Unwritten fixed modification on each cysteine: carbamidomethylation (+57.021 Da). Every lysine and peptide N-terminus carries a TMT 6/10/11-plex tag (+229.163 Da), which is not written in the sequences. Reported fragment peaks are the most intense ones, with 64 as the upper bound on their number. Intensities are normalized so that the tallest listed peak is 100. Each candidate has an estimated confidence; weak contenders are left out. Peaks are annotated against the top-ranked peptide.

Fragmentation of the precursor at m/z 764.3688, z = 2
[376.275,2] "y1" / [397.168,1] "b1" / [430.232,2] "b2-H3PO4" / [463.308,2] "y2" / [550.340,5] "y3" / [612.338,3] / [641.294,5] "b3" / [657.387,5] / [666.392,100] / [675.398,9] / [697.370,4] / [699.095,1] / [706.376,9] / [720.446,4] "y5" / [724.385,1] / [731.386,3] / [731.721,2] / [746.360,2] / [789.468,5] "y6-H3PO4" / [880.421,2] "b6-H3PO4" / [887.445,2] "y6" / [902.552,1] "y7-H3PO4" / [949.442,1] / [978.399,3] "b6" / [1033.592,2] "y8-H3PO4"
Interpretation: S[Phospho]MIS[Phospho]GISSK
Certainty: 99%
Molecular formula: C53[13C]8H110N12[15N]2O24P2S
Calculated monoisotopic mass: 1526.7222 Da
Precursor error: +0.5 ppm
Share of listed intensity explained: 21%
Protein match: Plasma membrane resident transporter 1 (PMRT1, Q8II12)
Location: 3-11
Taxon: Plasmodium falciparum
Neutral mass: 1526.723 Da
Order taken from the database: M2-I3, G5-I6

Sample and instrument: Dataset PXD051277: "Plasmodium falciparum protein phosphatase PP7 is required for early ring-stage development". In terms of species, the sample is from Plasmodium falciparum 3D7. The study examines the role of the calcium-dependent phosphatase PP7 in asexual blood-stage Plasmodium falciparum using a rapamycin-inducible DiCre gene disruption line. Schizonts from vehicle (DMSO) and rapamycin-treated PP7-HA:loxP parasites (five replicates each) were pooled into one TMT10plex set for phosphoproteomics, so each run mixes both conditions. The sample: strain: 3D7 DiCre PP7-HA:loxP; material: schizonts (saponin-lysed parasite pellet); medium: RPMI 1640 with Albumax II in human erythrocytes; extract: SMOAC phosphopeptide enrichment, basic reversed-phase fractionation; tmt channels: vehicle (DMSO) vs rapamycin-induced PP7 disruption, 5 each; fraction: fraction 4. Proteolysis: trypsin. Spectra were acquired by CID fragmentation; the instrument was Orbitrap Eclipse.